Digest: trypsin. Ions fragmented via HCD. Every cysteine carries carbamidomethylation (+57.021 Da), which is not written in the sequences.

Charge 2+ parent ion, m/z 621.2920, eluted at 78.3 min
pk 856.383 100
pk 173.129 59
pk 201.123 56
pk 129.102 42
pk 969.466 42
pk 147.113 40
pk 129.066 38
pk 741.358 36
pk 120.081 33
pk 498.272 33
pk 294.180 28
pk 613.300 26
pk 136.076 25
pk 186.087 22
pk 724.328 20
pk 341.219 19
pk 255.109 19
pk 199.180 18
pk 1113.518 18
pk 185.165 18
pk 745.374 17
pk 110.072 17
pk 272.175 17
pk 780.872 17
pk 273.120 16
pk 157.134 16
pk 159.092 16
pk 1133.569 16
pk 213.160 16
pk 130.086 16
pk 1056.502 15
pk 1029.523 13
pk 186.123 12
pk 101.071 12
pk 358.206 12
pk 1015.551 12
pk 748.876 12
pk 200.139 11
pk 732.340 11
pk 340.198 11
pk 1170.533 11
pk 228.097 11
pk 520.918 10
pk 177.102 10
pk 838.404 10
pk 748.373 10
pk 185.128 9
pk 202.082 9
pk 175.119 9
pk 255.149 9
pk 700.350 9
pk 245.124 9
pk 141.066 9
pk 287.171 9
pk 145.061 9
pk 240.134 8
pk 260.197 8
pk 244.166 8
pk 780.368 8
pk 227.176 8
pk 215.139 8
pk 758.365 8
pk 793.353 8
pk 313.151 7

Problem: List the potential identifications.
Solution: AGGSLDQDGFFK, high, 99%

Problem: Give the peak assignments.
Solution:
- y1, 147.11
- y2, 294.18
- y4, 498.27
- y5, 613.30
- y6, 741.36
- y7, 856.38
- y8, 969.47
- y9, 1056.50
- y10, 1113.52
- y11, 1170.53
- b2, 129.07
- b3, 186.09
- b4, 273.12
- y1-H2O, 129.10
- y1-NH3, 130.09
- y6-NH3, 724.33
- b4-H2O, 255.11
- a2, 101.07
- a4, 245.12
- internal-GS, 145.06
- internal-SL-CO, 173.13
- internal-SL, 201.12
- internal-GGS, 202.08
- F immonium, 120.08

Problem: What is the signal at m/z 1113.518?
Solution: Peak m/z 1113.518 -> y10: the last 10 residues (GSLDQDGFFK), charge 1+.

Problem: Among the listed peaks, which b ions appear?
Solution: b2, b3 and b4.

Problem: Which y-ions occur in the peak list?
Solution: y1, y2, y4, y5, y6, y7, y8, y9, y10 and y11.

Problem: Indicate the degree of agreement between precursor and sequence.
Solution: Using the theoretical m/z of 621.2935, one obtains an error of -2.4 ppm.